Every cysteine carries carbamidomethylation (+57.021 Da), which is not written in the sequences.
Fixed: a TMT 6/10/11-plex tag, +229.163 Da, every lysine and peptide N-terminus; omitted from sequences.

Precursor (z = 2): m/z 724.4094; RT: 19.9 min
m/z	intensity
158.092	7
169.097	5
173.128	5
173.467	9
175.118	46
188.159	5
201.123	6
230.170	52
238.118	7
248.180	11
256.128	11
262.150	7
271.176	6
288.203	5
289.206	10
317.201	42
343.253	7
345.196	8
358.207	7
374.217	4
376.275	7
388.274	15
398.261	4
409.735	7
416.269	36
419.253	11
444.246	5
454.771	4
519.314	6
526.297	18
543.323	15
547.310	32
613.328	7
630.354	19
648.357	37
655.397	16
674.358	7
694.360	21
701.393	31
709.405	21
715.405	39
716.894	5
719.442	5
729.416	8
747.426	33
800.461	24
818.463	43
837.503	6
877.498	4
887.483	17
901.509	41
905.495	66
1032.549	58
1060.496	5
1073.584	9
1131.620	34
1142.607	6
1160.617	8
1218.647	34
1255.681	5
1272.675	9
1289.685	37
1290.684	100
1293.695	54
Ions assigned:
ion	m/z
y1	175.118
y2	288.203
y5	543.323
y6	630.354
y7	701.393
y8	800.461
y9	901.509
y10	1032.549
y11	1131.620
b1	317.201
b2	416.269
b3	547.310
b4	648.357
b5	747.426
b6	818.463
b7	905.495
b9	1073.584
b10	1160.617
y1-17	158.092
y2-17	271.176
y3-17	358.207
y5-17	526.297
y6-17	613.328
b2-18	398.261
b5-18	729.416
b7-18	887.483
b10-18	1142.607
b11-18	1255.681
a1	289.206
a2	388.274
a3	519.314
a7	877.498
p-18(2+)	715.405
internal PA	169.097
internal TV-28	173.128
internal TV	201.123
internal ASP-18	238.118
internal ASP	256.128
intact tag	230.170
Putative IDs:
  SVMTVASPASLR	firm
Modifications: only the fixed ones
Elemental formula: C59[13C]4H111N16[15N]O19S
Monoisotopic mass: 1446.8067 Da
Error: -1.7 ppm
Intensity explained: 67%
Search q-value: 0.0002
Protein's organism: Chaetomium thermophilum
Neutral mass: 1446.804 Da

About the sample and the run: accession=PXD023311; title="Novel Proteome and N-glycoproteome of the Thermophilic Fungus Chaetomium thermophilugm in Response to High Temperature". The sample was obtained from Thermochaetoides thermophila. Mycelium ground in liquid nitrogen, phenol extraction, trypsin digestion, TMT-10plex labelling, high-pH reversed-phase fractionation; HILIC glycopeptide enrichment with PNGase F deglycosylation; nanoLC-MS/MS data-dependent acquisition on Orbitrap. Recorded for this sample: strain: CGMCC 3.17990; material: mycelium; medium: CCM medium; time: 3 days growth; temperature: 30, 50 and 55 °C mixed in one TMT set; fraction: 10. Protease: trypsin. Acquisition: HCD on Q Exactive Plus.